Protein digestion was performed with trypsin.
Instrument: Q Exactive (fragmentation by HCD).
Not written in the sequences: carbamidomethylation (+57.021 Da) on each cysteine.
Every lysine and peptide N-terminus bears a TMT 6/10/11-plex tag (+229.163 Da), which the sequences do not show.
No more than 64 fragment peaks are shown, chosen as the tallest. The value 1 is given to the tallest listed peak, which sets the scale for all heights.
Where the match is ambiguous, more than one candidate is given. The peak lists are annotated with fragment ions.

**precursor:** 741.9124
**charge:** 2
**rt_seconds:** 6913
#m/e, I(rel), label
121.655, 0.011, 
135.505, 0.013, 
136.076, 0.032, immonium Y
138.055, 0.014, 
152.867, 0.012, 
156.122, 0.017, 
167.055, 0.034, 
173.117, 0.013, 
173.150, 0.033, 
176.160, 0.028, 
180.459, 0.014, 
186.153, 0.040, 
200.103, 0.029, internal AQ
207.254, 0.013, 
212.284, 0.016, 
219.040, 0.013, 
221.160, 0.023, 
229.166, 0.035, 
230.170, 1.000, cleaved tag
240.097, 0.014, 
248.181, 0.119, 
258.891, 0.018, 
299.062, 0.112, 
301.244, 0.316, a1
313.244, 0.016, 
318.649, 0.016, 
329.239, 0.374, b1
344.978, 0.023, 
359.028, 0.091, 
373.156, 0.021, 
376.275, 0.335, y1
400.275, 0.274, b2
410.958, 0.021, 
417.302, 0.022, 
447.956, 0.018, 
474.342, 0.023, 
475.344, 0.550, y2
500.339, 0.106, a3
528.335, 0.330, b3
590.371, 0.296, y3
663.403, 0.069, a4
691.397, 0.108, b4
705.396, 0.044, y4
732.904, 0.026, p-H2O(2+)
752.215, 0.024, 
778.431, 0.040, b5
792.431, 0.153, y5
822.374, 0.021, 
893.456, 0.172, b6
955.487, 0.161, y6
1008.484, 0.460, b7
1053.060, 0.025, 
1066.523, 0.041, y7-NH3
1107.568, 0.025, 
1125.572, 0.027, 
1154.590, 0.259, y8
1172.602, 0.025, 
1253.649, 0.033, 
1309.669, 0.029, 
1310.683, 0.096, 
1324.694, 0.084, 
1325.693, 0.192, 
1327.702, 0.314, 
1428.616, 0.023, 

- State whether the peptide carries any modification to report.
  No, none.

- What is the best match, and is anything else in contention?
  - VAQYSDDVK, probability 99%

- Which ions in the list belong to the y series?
  y1, y2, y3, y4, y5, y6 and y8.

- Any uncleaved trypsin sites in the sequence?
  It has none.

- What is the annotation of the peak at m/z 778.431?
  That peak, m/z 778.431, is b5: the first 5 residues (VAQYS), charge 1+.

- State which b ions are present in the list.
  b1, b2, b3, b4, b5, b6 and b7.